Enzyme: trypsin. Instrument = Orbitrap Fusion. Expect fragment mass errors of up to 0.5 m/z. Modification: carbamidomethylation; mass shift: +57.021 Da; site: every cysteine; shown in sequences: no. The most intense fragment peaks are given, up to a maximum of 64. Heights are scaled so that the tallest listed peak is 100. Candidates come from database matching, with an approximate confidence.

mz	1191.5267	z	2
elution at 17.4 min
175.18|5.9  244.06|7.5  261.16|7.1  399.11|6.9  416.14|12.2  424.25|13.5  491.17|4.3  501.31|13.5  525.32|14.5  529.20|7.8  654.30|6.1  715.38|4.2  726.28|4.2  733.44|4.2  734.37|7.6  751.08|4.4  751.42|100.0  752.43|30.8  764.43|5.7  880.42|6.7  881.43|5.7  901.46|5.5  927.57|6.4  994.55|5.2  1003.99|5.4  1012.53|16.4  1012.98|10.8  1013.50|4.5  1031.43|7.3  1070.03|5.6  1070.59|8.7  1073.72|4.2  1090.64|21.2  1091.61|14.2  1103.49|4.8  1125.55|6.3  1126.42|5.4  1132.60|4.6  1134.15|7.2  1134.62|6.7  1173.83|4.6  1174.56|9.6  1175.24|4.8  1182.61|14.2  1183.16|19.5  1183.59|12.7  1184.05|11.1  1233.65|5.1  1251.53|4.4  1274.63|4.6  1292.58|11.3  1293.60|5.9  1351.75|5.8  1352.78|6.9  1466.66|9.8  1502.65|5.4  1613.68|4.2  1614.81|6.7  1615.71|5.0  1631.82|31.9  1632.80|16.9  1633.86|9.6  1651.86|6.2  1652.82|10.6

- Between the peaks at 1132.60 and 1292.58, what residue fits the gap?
  gap=159.98; residue=cysteine (C) with carbamidomethylation; residue mass=160.03

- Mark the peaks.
  244.06 b2
261.16 y2
399.11 b4-NH3
416.14 b4
424.25 y3
501.31 a5
525.32 y4
529.20 b5
654.30 y5
733.44 y6-H2O
734.37 y6-NH3
751.42 y6
752.43 y6 isotope
880.42 y7
927.57 y16++
1012.53 y18++
1031.43 b10
1070.03 y19++
1090.64 y9
1091.61 y9 isotope
1132.60 b11
1134.15 y20++
1182.61 precursor-H2O++
1233.65 y10-NH3
1274.63 b12-H2O
1292.58 b12
1293.60 b12 isotope
1351.75 y11
1466.66 y12
1502.65 b14
1613.68 b15-H2O
1614.81 b15-NH3
1615.71 b15-NH3 isotope
1631.82 b15
1632.80 b15 isotope
1651.86 y14

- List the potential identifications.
  DQDGISDGKDTCPLEPETYNK
Assignment confidence: 0.99
Competing matches: none found

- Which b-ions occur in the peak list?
  b2, b4, b5, b10, b11, b12, b14 and b15.

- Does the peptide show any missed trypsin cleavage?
  missed=1; after K9.